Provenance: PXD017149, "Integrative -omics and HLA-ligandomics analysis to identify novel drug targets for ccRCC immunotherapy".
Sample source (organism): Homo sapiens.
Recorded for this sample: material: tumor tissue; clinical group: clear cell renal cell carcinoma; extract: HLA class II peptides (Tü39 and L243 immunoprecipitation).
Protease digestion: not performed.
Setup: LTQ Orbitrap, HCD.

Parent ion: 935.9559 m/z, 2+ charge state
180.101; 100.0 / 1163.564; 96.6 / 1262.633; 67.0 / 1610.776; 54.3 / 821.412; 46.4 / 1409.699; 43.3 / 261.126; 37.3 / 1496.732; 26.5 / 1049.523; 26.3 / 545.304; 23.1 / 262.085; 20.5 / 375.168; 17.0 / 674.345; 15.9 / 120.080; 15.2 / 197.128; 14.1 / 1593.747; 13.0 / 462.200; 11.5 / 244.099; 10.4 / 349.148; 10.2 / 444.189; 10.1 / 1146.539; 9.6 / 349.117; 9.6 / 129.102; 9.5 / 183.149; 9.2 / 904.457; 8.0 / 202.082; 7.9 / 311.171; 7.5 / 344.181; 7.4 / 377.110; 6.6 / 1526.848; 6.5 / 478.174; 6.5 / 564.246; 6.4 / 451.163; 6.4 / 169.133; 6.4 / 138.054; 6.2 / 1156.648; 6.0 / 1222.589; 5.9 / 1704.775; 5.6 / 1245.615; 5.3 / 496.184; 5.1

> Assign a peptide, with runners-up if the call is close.
IM[Oxidation]NSFVNDIFERIAGE (prob. 99%)

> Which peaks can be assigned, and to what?
y5 = 545.30; y6 = 674.35; y7 = 821.41; y9 = 1049.52; y10 = 1163.56; y11 = 1262.63; y12 = 1409.70; y13 = 1496.73; y14 = 1610.78; b2 = 261.13; b3 = 375.17; b4 = 462.20; y10-NH3 = 1146.54; y11-NH3 = 1245.62; y14-NH3 = 1593.75; b2-CH4SO = 197.13; b3-CH4SO = 311.17; b4-H2O = 444.19; internal NS = 202.08; internal M[Oxidation]N = 262.09; internal M[Oxidation]NS = 349.12; internal NSF = 349.15; internal M[Oxidation]NSF = 496.18; F immonium = 120.08